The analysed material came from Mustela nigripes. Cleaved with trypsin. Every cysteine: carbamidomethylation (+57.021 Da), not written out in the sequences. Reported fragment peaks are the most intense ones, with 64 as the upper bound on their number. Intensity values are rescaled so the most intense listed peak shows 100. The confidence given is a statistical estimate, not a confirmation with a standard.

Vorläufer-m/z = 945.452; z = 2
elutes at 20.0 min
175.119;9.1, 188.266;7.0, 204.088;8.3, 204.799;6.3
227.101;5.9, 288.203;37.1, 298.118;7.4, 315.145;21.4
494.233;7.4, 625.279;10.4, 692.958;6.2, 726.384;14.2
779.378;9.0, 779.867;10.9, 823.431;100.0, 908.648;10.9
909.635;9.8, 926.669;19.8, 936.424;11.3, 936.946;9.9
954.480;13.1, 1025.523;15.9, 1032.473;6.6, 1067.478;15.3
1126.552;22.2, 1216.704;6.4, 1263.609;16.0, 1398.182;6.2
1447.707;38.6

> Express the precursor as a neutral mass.
1888.889 Da, from (m/z − 1.00728) × 2.

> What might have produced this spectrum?
WQQPSHTAMPPPEDLR, probability 99%

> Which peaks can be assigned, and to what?
y1 (175.119), internal PE (227.101), y2 (288.203), b2-17 (298.118), b2 (315.145), internal PSHTA (494.233), internal PSHTAM (625.279), y6 (726.384), y14-18(2+) (779.378), y14-17(2+) (779.867), y7 (823.431), b8 (936.424), precursor-17(2+) (936.946), y8 (954.480), y9 (1025.523), b9 (1067.478), y10 (1126.552), y11 (1263.609), y13 (1447.707)